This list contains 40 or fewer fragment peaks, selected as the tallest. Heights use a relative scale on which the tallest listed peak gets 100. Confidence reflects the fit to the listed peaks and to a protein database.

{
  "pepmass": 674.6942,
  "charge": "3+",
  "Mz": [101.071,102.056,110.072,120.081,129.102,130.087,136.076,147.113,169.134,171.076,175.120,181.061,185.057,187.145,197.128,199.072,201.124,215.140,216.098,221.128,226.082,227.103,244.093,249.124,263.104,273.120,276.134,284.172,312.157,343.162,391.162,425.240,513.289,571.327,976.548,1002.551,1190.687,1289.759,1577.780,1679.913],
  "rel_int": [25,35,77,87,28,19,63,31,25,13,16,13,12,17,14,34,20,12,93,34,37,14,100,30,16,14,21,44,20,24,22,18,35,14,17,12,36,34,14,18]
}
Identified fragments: y1 147.113, y2 284.172, y10 1190.687, y11 1289.759, y14 1679.913, b2 244.093, b3 343.162, y1-H2O 129.102, y1-NH3 130.087, b2-H2O 226.082, a2 216.098, TI-CO internal 187.145, TI-H2O internal 197.128, VT internal 201.124, TI internal 215.140, DF internal 263.104, FQ internal 276.134, DFQ internal 391.162, Imm-Q 101.071, Imm-E 102.056, Imm-H 110.072, Imm-F 120.081
Rank 1: NEVDFQVTIDHLTLLHK - 0.90
Theoretical neutral mass: 2021.0582 Da
Precursor error: +1.3 ppm
Bond coverage: 6 of 16
Protein match: NAD kinase 1 (ppnKA, O31612)
Precursor neutral mass: 2021.061 Da
Residues whose order the peaks leave open: N1-E2, D4-Q6, T8-L15

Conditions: Material from Bacillus subtilis subsp. subtilis str. 168 was analysed. Conditions of this sample: strain: 168. Peptides were produced with trypsin as the protease. Source instrument: Q Exactive.